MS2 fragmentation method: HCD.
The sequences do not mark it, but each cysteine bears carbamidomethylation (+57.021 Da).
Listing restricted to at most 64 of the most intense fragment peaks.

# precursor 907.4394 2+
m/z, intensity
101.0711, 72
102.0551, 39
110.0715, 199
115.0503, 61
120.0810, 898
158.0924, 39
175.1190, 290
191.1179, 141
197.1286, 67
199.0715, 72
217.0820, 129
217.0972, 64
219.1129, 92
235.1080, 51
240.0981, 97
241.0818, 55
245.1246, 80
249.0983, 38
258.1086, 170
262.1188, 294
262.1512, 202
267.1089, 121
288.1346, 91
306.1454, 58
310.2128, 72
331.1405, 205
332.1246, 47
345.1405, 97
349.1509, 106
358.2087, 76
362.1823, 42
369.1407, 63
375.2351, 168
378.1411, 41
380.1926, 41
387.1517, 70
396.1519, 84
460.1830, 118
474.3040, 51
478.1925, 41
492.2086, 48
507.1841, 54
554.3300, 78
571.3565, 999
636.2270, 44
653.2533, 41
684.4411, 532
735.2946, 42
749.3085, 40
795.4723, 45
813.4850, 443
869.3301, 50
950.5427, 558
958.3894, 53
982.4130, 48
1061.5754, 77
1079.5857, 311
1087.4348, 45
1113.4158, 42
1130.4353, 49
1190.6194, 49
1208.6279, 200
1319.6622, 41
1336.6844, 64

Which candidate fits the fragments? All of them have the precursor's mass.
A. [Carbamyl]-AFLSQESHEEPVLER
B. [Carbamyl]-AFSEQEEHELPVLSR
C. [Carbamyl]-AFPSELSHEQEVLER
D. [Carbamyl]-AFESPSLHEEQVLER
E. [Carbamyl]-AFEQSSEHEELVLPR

B, peptide [Carbamyl]-AFSEQEEHELPVLSR. Ion matches (b and y): 3 for A, 17 for B, 3 for C, 5 for D and 4 for E.

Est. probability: 99%
Fragment ions: 175.1190 is y1+; 262.1512 is y2+; 375.2351 is y3+; 474.3040 is y4+; 571.3565 is y5+; 684.4411 is y6+; 813.4850 is y7+; 950.5427 is y8+; 1079.5857 is y9+; 1208.6279 is y10+; 1336.6844 is y11+; 115.0503 is b1+; 262.1188 is b2+; 349.1509 is b3+; 478.1925 is b4+; 735.2946 is b6+; 1130.4353 is b9+; 158.0924 is y1-NH3+; 245.1246 is y2-NH3+; 358.2087 is y3-NH3+; 554.3300 is y5-NH3+; 795.4723 is y7-H2O+; 1061.5754 is y9-H2O+; 1190.6194 is y10-H2O+; 1319.6622 is y11-NH3+; 331.1405 is b3-H2O+; 460.1830 is b4-H2O+; 1113.4158 is b9-NH3+; 197.1286 is internal-PV; 199.0715 is internal-SE-H2O; 217.0820 is internal-SE; 217.0972 is internal-FS-H2O; 235.1080 is internal-FS; 240.0981 is internal-EQ-H2O; 249.0983 is internal-EH-H2O; 258.1086 is internal-EQ; 267.1089 is internal-EH; 310.2128 is internal-LPV; 345.1405 is internal-SEQ; 362.1823 is internal-HEL-H2O; 369.1407 is internal-EQE-H2O; 378.1411 is internal-EEH-H2O; 380.1926 is internal-HEL; 387.1517 is internal-EQE; 396.1519 is internal-EEH; 492.2086 is internal-FSEQ; 101.0711 is imm. Q; 102.0551 is imm. E; 110.0715 is imm. H; 120.0810 is imm. F